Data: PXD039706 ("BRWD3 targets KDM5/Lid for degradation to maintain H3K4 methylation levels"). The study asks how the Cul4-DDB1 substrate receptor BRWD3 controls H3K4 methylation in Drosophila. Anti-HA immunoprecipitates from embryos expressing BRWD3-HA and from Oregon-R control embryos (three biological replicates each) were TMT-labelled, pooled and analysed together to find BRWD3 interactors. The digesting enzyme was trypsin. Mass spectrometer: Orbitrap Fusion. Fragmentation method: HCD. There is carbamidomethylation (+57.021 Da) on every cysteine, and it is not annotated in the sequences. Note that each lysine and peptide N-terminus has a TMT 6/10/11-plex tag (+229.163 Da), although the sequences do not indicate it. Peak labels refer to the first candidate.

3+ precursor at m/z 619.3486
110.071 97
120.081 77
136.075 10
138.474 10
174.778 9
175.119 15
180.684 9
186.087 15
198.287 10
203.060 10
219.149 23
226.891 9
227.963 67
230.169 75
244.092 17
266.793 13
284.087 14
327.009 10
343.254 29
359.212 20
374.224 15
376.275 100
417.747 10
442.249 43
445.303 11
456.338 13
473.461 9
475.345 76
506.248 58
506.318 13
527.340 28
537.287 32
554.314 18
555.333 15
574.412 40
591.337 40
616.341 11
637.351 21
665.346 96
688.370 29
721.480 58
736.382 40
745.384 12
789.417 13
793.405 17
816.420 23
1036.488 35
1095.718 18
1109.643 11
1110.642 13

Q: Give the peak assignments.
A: y1 376.28; y2 475.35; y3 574.41; y4 721.48; b2 374.22; b3 537.29; b4 665.35; b5 736.38; b6 793.41; b8 1036.49; a4 637.35; int. GQ 186.09; int. QD 244.09; imm. F 120.08; imm. Y 136.08; tag ion 230.17

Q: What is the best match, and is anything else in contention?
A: GSYQAGQDVFVVK [99%]

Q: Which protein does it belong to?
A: LD23744p (CG7173, Q8MR27), residues 373 to 385; the same sequence is also encoded elsewhere (other genes: 1).

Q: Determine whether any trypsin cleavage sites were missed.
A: No missed sites.